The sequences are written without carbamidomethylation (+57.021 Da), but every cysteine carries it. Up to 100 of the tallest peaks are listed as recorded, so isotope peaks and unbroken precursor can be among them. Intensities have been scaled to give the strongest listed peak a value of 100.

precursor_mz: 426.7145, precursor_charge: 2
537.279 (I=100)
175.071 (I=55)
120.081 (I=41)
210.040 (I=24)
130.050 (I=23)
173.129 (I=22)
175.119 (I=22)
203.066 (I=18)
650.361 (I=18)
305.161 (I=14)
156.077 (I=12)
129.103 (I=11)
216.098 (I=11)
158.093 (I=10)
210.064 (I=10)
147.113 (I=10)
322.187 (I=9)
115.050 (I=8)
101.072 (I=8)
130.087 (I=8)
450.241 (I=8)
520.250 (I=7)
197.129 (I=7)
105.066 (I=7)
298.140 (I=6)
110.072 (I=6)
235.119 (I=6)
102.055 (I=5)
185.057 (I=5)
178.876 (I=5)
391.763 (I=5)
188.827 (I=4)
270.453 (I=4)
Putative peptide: DSISQFR (prob. 99%)
Elemental formula: C36H57N11O13 | Calculated monoisotopic mass: 851.4137 Da | Matched intensity: 65% | Cleavages seen: 5 of 6 | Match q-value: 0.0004 | Protein: GatB/YqeY domain-containing protein (H16_A2727, Q0K865) | Organism: Cupriavidus necator | Precursor neutral mass: 851.414 Da | Residues whose order the peaks leave open: D1-S2
Explained peaks:
* 101.07 = immonium Q
* 120.08 = immonium F
* 158.09 = y1-17
* 175.07 = a2
* 175.12 = y1
* 185.06 = b2-18
* 203.07 = b2
* 216.10 = int. SQ
* 298.14 = b3-18
* 305.16 = y2-17
* 322.19 = y2
* 450.24 = y3
* 520.25 = y4-17
* 537.28 = y4
* 650.36 = y5

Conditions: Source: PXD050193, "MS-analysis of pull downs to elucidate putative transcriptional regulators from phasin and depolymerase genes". The sample material stems from Cupriavidus necator H16. Promoter pull-down assays with crude protein extracts of a Ralstonia eutropha (Cupriavidus necator) H16-derived PHA copolymer-producing strain were used to find putative transcriptional regulators of the phasin gene phaP1 and the depolymerase genes phaZ3 and phaZ5. Extracts came from the growth phase (24 h, basal PHA) and the PHA-accumulation phase (72 h) on canola oil. The proteins had been digested by trypsin. Acquisition instrument: Q Exactive HF. Note that fragments of known charge are reported as if singly charged.